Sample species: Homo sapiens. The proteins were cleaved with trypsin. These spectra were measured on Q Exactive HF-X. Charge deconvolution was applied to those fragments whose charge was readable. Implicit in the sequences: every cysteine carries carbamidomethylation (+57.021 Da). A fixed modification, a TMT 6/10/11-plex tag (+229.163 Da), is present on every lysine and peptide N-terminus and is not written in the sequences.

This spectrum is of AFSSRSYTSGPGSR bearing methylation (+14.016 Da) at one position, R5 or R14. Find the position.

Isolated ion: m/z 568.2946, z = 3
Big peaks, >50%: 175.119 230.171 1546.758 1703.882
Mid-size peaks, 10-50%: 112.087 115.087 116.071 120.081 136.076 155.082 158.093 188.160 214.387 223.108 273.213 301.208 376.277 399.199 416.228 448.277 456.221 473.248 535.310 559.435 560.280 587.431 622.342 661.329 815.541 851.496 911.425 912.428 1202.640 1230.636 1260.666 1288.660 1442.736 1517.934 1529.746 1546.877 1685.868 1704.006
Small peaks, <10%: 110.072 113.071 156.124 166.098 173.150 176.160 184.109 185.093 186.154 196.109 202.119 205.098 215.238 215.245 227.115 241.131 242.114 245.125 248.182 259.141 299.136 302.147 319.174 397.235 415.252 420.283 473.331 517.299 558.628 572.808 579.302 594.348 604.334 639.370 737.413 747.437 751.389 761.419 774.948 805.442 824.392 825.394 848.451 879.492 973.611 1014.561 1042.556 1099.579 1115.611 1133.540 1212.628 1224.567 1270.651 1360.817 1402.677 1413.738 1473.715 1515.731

Supporting ion data: y1 at 175.119, y6 at 560.280 and y7 at 661.329. Fit: R5, not R14. Assigned site R5: AFSSR[Methyl]SYTSGPGSR.

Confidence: 90%
Peak annotations:
y1: 175.119
y3: 319.174
y4: 416.228
y5: 473.248
y6: 560.280
y7: 661.329
y8: 824.392
y9: 911.425
y9^2: 456.221
y13: 1402.677
b1: 301.208
b2: 448.277
b3: 535.310
b4: 622.342
b6: 879.492
b7: 1042.556
b9: 1230.636
y1-NH3: 158.093
y2-NH3: 245.125
y3-NH3: 302.147
y4-NH3: 399.199
b3-H2O: 517.299
b4-H2O: 604.334
b9-H2O: 1212.628
a1: 273.213
a2: 420.283
a4: 594.348
a6: 851.496
a7: 1014.561
a9: 1202.640
SGP internal: 242.114
SGPG internal: 299.136
imm. R-NH3: 112.087
imm. F: 120.081
imm. Y: 136.076
cleaved tag: 230.171
y8+i: 825.394